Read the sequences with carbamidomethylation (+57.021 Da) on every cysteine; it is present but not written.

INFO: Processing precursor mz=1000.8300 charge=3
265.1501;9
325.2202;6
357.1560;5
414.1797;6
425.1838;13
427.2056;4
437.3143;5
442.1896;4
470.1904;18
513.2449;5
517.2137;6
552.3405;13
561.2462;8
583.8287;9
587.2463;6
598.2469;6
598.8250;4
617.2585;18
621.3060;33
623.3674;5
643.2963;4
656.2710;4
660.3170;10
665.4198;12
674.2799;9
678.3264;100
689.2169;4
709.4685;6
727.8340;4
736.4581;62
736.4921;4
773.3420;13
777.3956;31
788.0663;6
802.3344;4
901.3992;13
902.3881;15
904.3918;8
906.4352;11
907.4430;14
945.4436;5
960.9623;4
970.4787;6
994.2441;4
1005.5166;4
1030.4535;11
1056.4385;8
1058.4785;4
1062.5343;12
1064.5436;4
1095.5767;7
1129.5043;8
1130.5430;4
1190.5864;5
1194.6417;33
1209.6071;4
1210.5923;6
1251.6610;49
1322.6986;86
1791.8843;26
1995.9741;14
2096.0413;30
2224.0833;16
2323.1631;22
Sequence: LPIIDIAPM[+15.9949]DVGAPDQEFGVEVGPVCFV (0.99)
Chemical formula: C136H210N30O42S2 | Theoretical neutral mass: 2999.4660 Da | Precursor error: +0.7 ppm | Share of listed intensity explained: 70% | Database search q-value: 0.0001 | Residues the ladder does not order: L1-I4, P8-D10, P14-E17, P24-V25, F27-V28
Explained peaks:
265.1501;9 y2
325.2202;6 ?
357.1560;5 int. PVC
414.1797;6 int. GPVC
425.1838;13 y3
427.2056;4 ?
437.3143;5 b4
442.1896;4 ?
470.1904;18 int. PDQE
513.2449;5 ?
517.2137;6 ?
552.3405;13 b5
561.2462;8 ?
583.8287;9 ?
587.2463;6 int. PM[+15.9949]DVGA
598.2469;6 ?
598.8250;4 ?
617.2585;18 int. PDQEF
621.3060;33 y5
623.3674;5 ?
643.2963;4 ?
656.2710;4 ?
660.3170;10 ?
665.4198;12 b6
674.2799;9 int. PDQEFG
678.3264;100 y6
689.2169;4 ?
709.4685;6 ?
727.8340;4 ?
736.4581;62 b7
736.4921;4 ?
773.3420;13 ?
777.3956;31 y7
788.0663;6 ?
802.3344;4 ?
901.3992;13 ?
902.3881;15 ?
904.3918;8 ?
906.4352;11 y8
907.4430;14 ?
945.4436;5 ?
960.9623;4 ?
970.4787;6 ?
994.2441;4 ?
1005.5166;4 y9
1030.4535;11 ?
1056.4385;8 ?
1058.4785;4 ?
1062.5343;12 y10
1064.5436;4 ?
1095.5767;7 b10
1129.5043;8 ?
1130.5430;4 ?
1190.5864;5 ?
1194.6417;33 b11
1209.6071;4 y11
1210.5923;6 ?
1251.6610;49 b12
1322.6986;86 b13
1791.8843;26 b17
1995.9741;14 b19
2096.0413;30 ?
2224.0833;16 b21
2323.1631;22 b22

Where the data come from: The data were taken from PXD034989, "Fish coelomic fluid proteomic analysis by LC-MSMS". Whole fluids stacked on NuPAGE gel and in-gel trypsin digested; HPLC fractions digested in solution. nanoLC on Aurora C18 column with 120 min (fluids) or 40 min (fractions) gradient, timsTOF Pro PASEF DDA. Proteins were cut into peptides with trypsin. Run on timsTOF Pro.